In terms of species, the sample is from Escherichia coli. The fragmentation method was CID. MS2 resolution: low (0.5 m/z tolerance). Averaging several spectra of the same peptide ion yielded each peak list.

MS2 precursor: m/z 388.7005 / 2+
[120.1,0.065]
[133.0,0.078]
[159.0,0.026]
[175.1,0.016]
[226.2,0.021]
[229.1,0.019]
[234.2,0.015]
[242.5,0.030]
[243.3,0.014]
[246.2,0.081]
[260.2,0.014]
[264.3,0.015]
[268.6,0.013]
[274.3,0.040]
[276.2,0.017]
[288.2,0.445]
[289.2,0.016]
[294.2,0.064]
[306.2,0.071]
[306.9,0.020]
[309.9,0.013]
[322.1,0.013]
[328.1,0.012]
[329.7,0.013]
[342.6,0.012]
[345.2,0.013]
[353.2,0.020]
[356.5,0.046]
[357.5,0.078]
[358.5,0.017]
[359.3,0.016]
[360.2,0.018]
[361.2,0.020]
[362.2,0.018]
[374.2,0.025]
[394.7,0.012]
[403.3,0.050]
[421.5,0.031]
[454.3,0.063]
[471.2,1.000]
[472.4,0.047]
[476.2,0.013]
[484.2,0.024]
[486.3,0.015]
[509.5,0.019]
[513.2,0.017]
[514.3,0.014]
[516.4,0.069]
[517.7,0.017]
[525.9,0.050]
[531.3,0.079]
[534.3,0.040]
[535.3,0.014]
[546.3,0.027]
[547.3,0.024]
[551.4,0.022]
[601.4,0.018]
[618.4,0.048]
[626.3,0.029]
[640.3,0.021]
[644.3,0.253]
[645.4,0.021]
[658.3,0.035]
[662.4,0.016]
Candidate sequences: {"GTFPQLN": "confident, 99%"}
Theoretical neutral mass: 775.3865 Da | Matched intensity: 68% | Backbone bonds with an ion: 5 of 6 | Source protein: Protein-export protein SecB (secB, P0AG86) | Taxon: Escherichia coli | Stretches of unproven order: G1-T2
What each peak is: {"120.1": "F immonium", "133.0": "y1", "159.0": "b2", "246.2": "y2", "288.2": "b3-H2O", "306.2": "b3", "374.2": "y3", "403.3": "b4", "454.3": "y4-NH3", "471.2": "y4", "472.4": "y4 isotope", "531.3": "b5", "618.4": "y5", "626.3": "b6-H2O", "644.3": "b6", "645.4": "b6 isotope"}